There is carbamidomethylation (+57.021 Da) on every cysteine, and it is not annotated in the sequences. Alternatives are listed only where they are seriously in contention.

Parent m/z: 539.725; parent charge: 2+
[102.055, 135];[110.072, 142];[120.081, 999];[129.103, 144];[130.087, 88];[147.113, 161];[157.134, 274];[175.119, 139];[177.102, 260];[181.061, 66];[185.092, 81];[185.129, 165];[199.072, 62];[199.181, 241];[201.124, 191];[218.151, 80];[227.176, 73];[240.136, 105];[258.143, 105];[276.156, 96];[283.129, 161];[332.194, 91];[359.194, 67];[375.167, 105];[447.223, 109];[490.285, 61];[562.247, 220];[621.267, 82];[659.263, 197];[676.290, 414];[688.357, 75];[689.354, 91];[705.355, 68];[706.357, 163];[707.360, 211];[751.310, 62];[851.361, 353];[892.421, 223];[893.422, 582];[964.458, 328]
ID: (-17.03)-QSGFNDDNAK
Estimated probability: 0.99
Mods: cyclisation to pyroglutamate on the N-terminus
Elemental formula: C44H63N13O19
Intensity explained: 39%
Bonds covered: 7 of 9
Taxon: Gallus gallus
Order not fixed by the main ion series: Q1-S2, G3-F4
Assignments:
  147.113 y1
  218.151 y2
  332.194 y3
  447.223 y4
  562.247 y5
  676.290 y6
  199.072 b2
  129.103 y1-H2O
  130.087 y1-NH3
  201.124 y2-NH3
  659.263 y6-NH3
  181.061 b2-H2O
  120.081 imm F

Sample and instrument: Conditions of this sample: organism: Gallus gallus; fraction: high-pH fraction 7. The peptides come from proteins digested with trypsin. The mass spectrometer used was Q Exactive, with HCD as the fragmentation method.